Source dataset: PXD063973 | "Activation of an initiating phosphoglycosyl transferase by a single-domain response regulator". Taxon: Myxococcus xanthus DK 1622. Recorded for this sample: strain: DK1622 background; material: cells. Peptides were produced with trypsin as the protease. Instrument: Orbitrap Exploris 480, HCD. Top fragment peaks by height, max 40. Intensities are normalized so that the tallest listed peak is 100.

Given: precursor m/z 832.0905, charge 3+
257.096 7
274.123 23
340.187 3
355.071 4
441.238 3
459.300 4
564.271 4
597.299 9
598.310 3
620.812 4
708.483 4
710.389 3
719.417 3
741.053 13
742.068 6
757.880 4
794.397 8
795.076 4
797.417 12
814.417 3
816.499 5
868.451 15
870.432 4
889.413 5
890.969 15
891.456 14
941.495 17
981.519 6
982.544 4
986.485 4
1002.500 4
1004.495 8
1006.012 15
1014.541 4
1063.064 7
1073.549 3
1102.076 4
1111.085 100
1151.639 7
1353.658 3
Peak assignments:
597.299 → y5
710.389 → y6
797.417 → y7
868.451 → y8
981.519 → y9
1151.639 → y11
890.969 → y17²⁺
941.495 → y18²⁺
1006.012 → y19²⁺
1111.085 → y21²⁺
741.053 → y21³⁺
794.397 → y22³⁺
274.123 → b2
1102.076 → y21-H2O²⁺
340.187 → internal-PIE
441.238 → internal-PIET
Best hit: IC(+57.02)PIETPEGPNIGLIASLSTYAR plus a sodium ion in place of a proton (+21.982 Da), site not determined
Confidence: 0.40